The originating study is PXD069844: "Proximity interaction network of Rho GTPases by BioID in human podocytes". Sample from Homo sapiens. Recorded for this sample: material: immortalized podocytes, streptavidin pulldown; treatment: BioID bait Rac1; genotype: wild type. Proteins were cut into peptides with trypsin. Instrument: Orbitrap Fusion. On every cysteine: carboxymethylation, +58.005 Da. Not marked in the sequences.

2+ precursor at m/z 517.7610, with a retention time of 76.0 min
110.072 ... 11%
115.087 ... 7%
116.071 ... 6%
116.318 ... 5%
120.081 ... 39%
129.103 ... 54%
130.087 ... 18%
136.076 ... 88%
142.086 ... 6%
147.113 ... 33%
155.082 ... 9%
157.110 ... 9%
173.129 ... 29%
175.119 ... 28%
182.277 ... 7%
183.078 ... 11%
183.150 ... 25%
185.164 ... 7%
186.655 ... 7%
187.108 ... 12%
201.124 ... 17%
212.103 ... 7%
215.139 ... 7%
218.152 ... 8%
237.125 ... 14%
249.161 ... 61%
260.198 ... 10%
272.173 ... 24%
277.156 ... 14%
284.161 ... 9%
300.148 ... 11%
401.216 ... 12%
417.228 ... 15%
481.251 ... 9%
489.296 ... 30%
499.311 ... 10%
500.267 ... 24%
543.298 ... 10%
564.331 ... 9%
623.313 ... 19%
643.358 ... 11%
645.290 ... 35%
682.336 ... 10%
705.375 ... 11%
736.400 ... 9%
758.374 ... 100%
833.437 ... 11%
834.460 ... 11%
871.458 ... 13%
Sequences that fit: {"YLLEDEPR": 0.99}
Molecular formula: C46H71N11O16
Calculated monoisotopic mass: 1033.5080 Da
Bonds covered: 6 of 7
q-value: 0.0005
Source protein: RPA-related protein RADX (RADX, Q6NSI4)
Order taken from the database: E4-D5
Peaks accounted for: imm. Y (136.08), y1-H2O (157.11), y1 (175.12), a2 (249.16), y2 (272.17), b2 (277.16), y3 (401.22), y5 (645.29), y6 (758.37), y7 (871.46)